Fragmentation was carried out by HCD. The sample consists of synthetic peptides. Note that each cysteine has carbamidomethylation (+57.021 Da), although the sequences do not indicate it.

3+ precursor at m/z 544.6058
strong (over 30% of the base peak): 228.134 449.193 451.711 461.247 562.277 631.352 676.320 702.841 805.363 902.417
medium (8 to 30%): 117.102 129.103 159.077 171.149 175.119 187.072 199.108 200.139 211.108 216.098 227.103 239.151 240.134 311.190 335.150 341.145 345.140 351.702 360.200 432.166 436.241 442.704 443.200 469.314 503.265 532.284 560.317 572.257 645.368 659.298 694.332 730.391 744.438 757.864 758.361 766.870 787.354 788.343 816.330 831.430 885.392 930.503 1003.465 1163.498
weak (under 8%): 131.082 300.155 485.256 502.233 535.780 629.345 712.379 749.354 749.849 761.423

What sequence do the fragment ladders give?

Precursor record: m/z 544.6058 | charge 3+ | neutral mass 1630.796 Da.

y ions read from the C-terminal end; the starting point is water plus a proton (19.018):
y1 175.119: +156.101 = R
y2 335.150: +160.031 = C(+57.02)
y3 449.193: +114.043 = N
y4 562.277: +113.084 = L/I
y5 676.320: +114.043 = N
y6 805.363: +129.043 = E
y7 902.417: +97.054 = P
y8 1003.465: +101.048 = T
y9 1163.498: +160.033 = C(+57.02)
MH+ - last y ion: 468.30 = a stretch of undetermined residues

b ladder from the N-terminus, baseline proton = 1.007:
b2 228.134: +227.127 = a mass that would fit A + R, or L/I + N, or Q + V
b4 469.314: +241.180 = a mass that would fit K + L/I
b5 629.345: +160.031 = C(+57.02)
b6 730.391: +101.046 = T

These steps get as far as <227.127><241.180>CTPENLNCR, leaving the gaps open. Leu and Ile weigh the same, so both are written L.

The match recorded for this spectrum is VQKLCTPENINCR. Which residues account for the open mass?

227.127: VQ, 227.127 by calculation
241.180: KL, 241.179 by calculation
The peptide's calculated mass is 1630.792 Da.

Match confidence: 0.99
Labelled peaks:
y1	175.119
internal TP	199.108
a2	200.139
b2-NH3	211.108
internal PE	227.103
b2	228.134
y2	335.150
internal PEN	341.145
y3-NH3	432.166
y7-H2O++	442.704
y7-NH3++	443.200
y3	449.193
y7++	451.711
b4	469.314
y8++	502.233
internal KLCT	503.265
y4	562.277
b5	629.345
y5-NH3	659.298
y5	676.320
y11-NH3++	694.332
y11++	702.841
b6-H2O	712.379
b6	730.391
y12-H2O++	757.864
y12-NH3++	758.361
y12++	766.870
y6-H2O	787.354
y6-NH3	788.343
y6	805.363
y7-NH3	885.392
y7	902.417
y8	1003.465
y9	1163.498